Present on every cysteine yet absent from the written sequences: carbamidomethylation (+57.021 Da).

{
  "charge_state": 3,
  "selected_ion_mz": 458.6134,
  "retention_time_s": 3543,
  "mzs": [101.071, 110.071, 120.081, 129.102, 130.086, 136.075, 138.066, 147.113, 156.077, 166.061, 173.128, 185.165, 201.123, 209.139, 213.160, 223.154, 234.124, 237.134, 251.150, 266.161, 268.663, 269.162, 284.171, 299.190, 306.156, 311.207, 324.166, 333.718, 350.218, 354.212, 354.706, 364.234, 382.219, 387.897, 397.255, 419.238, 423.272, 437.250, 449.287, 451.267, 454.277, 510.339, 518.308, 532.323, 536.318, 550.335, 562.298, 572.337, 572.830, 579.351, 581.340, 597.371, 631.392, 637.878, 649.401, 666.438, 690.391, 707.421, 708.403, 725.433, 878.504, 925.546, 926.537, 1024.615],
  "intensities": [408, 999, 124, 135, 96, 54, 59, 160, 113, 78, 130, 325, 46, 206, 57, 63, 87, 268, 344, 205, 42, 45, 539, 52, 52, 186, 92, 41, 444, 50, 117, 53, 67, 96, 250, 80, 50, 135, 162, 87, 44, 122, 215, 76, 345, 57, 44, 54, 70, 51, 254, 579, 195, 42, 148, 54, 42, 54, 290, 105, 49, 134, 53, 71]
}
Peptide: VLHVSLQSLLHK [0.99]
Molecular formula: C63H108N18O16
Calculated monoisotopic mass: 1372.8191 Da
Backbone bonds with an ion: 11 of 11
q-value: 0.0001
Protein match: Exosome complex exonuclease RRP42 (Exosc7, Q9D0M0)
Protein positions: 265-276
Neutral mass: 1372.818 Da
Residues whose order the peaks leave open: none
Peak assignments:
mz,ion
101.07,imm(Q)
110.07,imm(H)
129.10,y1-H2O
130.09,y1-NH3
147.11,y1
173.13,int(SL-CO)
185.17,a2
201.12,int(SL)
209.14,int(HV-CO)
213.16,b2
223.15,int(LH-CO)
237.13,int(HV)
251.15,int(LH)
266.16,y2-H2O
268.66,b5^2
284.17,y2
299.19,y5^2
306.16,int(HVS-H2O)
324.17,int(HVS)
350.22,b3
354.21,y6-H2O^2
354.71,y6-NH3^2
364.23,int(LLH)
387.90,y10^3
397.26,y3
437.25,int(LHVS)
449.29,b4
451.27,int(SLLH)
510.34,y4
518.31,b5-H2O
536.32,b5
572.34,y10-H2O^2
572.83,y10-NH3^2
581.34,y10^2
597.37,y5
631.39,b6-H2O
637.88,y11^2
649.40,b6
707.42,y6-H2O
708.40,y6-NH3
725.43,y6
925.55,y8
1024.62,y9

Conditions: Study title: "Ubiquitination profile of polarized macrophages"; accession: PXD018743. Source species: Mus musculus. Experimental condition: material: macrophages; treatment: interleukin-4; extract: K-ε-GG ubiquitin remnant peptide enrichment. Proteins were cut into peptides with trypsin. Mass spectrometer Q Exactive, fragmentation HCD.